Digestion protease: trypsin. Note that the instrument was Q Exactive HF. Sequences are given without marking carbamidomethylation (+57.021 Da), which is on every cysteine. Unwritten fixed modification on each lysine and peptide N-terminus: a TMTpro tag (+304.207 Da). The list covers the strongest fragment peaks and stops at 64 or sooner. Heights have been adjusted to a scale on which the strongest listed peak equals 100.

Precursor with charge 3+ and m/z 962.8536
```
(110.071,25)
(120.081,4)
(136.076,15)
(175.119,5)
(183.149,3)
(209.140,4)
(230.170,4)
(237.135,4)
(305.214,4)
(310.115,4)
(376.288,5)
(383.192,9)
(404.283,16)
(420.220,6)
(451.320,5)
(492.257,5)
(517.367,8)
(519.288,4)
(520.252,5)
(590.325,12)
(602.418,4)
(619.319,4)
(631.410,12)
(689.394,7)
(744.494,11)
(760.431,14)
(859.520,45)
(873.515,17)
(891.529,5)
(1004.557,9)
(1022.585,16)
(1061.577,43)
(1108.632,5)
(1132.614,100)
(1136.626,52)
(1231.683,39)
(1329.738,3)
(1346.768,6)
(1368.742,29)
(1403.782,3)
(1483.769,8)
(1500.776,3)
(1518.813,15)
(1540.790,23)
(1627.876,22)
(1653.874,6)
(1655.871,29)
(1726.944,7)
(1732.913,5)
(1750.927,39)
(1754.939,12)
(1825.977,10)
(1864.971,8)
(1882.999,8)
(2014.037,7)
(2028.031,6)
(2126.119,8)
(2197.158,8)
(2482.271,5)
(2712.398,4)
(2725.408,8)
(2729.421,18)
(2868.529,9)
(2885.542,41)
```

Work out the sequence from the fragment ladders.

For precursor m/z 962.8536 and charge 3+: neutral mass 2885.539 Da.

The y series is read from the C-terminus and starts from water plus a proton (19.018):
y1 175.119: +156.101 = R
y(n) 420.220: +245.101 = a mass that would fit M + N
y(n) 519.288: +99.068 = V
y(n) 590.325: +71.037 = A
y(n) 689.394: +99.069 = V
y(n) 760.431: +71.037 = A
y(n) 873.515: +113.084 = L/I
y(n) 1004.557: +131.042 = M
y(n) 1061.577: +57.020 = G
y(n) 1132.614: +71.037 = A
y(n) 1231.683: +99.069 = V
y(n) 1368.742: +137.059 = H
y(n) 1483.769: +115.027 = D
y(n) 1540.790: +57.021 = G
y(n) 1653.874: +113.084 = L/I
y(n) 1750.927: +97.053 = P
y(n) 1864.971: +114.044 = N
y(n) 2028.031: +163.060 = Y
Beyond the last y ion, up to the whole peptide (MH+): 858.52 = a gap, left open

b ladder (N-terminus first), start = proton (1.007):
b1 404.283: +403.276 = V with the terminal +304.21
b2 517.367: +113.084 = L/I
b3 631.410: +114.043 = N
b4 744.494: +113.084 = L/I
b5 859.520: +115.026 = D
b6 1022.585: +163.065 = Y
b7 1136.626: +114.041 = N
b9 1346.768: +210.142 = a mass that would fit L/I + P
b10 1403.782: +57.014 = G
b11 1518.813: +115.031 = D
b12 1655.871: +137.058 = H
b13 1754.939: +99.068 = V
b14 1825.977: +71.038 = A
b15 1882.999: +57.022 = G
b16 2014.037: +131.038 = M

What the steps support is VLNLDYNPLGDHVAGMLAVAV<245.101>R; they leave the rest open. L = Leu or Ile.

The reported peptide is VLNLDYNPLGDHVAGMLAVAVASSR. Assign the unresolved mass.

245.101 Da is ASS, whose residues add up to 245.101.
Total: 2885.539 Da calculated, 2885.539 Da from the precursor.

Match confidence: secure, 99%
Matched peaks: 110.071 = H immonium, 136.076 = Y immonium, 175.119 = y1, 209.140 = int HV-28, 237.135 = int HV, 305.214 = whole tag, 310.115 = int GDH, 376.288 = a1, 383.192 = int PLGD, 404.283 = b1, 420.220 = y4, 517.367 = b2, 519.288 = y5, 520.252 = int PLGDH, 590.325 = y6, 619.319 = int PLGDHV, 631.410 = b3, 689.394 = y7, 744.494 = b4, 760.431 = y8, 859.520 = b5, 873.515 = y9, 1004.557 = y10, 1022.585 = b6, 1061.577 = y11, 1108.632 = a7, 1132.614 = y12, 1136.626 = b7, 1231.683 = y13, 1329.738 = b9-17, 1346.768 = b9, 1368.742 = y14, 1403.782 = b10, 1483.769 = y15, 1518.813 = b11, 1540.790 = y16, 1627.876 = a12, 1653.874 = y17, 1655.871 = b12, 1726.944 = a13, 1732.913 = y18-18, 1750.927 = y18, 1754.939 = b13, 1825.977 = b14, 1864.971 = y19, 1882.999 = b15, 2014.037 = b16, 2028.031 = y20